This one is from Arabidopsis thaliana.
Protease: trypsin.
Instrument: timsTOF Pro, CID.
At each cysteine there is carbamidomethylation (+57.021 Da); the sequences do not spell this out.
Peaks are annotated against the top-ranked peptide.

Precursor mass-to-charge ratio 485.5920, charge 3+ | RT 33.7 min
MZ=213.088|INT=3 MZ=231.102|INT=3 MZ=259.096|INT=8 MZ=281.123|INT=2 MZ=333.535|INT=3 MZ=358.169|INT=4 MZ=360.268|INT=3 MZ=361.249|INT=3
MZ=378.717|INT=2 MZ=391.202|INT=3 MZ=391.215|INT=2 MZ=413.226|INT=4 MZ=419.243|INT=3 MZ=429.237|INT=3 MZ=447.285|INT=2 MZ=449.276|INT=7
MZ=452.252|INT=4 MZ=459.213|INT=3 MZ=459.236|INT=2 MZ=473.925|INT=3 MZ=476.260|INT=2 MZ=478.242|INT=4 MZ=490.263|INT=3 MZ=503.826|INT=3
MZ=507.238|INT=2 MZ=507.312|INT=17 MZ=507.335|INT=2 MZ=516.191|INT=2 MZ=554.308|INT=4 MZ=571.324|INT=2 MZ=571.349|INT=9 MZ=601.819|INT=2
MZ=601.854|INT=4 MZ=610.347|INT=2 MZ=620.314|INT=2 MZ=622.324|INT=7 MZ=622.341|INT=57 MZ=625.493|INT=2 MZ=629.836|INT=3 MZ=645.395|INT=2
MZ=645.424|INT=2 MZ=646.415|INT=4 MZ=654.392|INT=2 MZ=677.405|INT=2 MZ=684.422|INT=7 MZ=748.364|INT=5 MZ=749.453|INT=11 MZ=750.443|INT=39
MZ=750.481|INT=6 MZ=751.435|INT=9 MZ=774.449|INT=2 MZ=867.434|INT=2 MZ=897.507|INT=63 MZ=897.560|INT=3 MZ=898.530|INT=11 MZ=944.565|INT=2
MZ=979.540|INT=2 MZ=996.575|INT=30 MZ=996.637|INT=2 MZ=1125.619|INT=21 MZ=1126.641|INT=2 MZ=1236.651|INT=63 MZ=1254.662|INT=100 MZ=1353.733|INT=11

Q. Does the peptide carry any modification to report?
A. No modification to report.

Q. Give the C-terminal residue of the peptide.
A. R, arginine.

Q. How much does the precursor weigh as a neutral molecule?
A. A neutral mass of 1453.754 Da follows from (m/z − 1.00728) × 3.

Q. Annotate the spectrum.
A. y4 = 507.312; y5 +D = 622.341; y7 +FK = 897.507; y8 +V = 996.575; y9 +E = 1125.619; y10 +E = 1254.662; y11 +V = 1353.733; b4 = 459.213; y8-NH3 = 979.540; y9-H2O^2 = 554.308; y10-H2O = 1236.651; int(EE-CO) = 231.102; int(EE) = 259.096; int(FKD) = 391.202

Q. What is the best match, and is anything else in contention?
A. TVEEVFKDFKGR (confidence 99%)

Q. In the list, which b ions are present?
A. b4.

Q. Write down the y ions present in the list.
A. y4, y5, y7, y8, y9, y10 and y11.

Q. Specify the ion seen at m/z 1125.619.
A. The ion observed at m/z 1125.619 is y9. It represents the last 9 residues (EVFKDFKGR), charge 1+.

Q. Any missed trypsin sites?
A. 2 found, after K7 and K10.